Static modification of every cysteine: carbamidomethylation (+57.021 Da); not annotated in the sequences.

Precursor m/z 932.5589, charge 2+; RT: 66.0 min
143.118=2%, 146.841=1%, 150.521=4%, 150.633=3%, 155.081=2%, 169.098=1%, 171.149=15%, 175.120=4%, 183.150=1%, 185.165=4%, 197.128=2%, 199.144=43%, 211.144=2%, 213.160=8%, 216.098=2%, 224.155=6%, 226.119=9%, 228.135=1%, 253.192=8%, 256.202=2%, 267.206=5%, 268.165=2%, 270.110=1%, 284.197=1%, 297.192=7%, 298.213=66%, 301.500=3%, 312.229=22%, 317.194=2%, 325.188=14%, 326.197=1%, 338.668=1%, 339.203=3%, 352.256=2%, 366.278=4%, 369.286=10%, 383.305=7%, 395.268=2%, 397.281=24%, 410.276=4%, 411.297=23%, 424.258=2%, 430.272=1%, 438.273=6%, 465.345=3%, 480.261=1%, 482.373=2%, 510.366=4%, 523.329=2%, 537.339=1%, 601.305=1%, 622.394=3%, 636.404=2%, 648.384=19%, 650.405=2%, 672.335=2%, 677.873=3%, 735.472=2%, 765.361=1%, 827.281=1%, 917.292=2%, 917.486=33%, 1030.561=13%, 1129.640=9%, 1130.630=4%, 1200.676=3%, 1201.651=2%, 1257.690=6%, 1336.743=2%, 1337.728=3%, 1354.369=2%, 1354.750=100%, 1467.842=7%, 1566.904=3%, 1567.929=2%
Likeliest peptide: VVVVLPGAVLPGDFAIAAR
How sure: firm, 99%
Alternative assignments: none found
PTMs: none
Calculated mass: 1863.0982 Da
Matched intensity: 82%
Source protein: Phenylalanine--tRNA ligase beta subunit (pheT, A0ABY6I5A8)
Order not shown by the fragments: P11-D13, F14-I16
Peaks accounted for: y1 = 175.120, y3 = 317.194, y6 = 648.384, y9 = 917.486, y10 = 1030.561, y11 = 1129.640, y12 = 1200.676, y13 = 1257.690, y14 = 1354.750, y14++ = 677.873, y15 = 1467.842, y16 = 1566.904, b2 = 199.144, b3 = 298.213, b4 = 397.281, b5 = 510.366, b8 = 735.472, y14-H2O = 1336.743, y14-NH3 = 1337.728, a2 = 171.149, a4 = 369.286, a5 = 482.373, int PG = 155.081, int LP-CO = 183.150, int VL-CO = 185.165, int LP = 211.144, int VL = 213.160, int PGA = 226.119, int GAV = 228.135, int LPG = 268.165, int PGD = 270.110, int AVL = 284.197, int VVL = 312.229, int PGAV = 325.188, int LPGA = 339.203, int VVVL = 411.297, int PGAVL = 438.273

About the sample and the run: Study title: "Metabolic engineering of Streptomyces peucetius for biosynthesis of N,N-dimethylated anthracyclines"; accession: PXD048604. Organism of origin: Streptomyces peucetius subsp. caesius. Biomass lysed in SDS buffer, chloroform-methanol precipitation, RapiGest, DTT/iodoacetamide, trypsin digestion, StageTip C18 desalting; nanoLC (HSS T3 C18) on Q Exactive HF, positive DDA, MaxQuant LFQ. The proteins underwent trypsin digestion. Acquired on Q Exactive HF with HCD.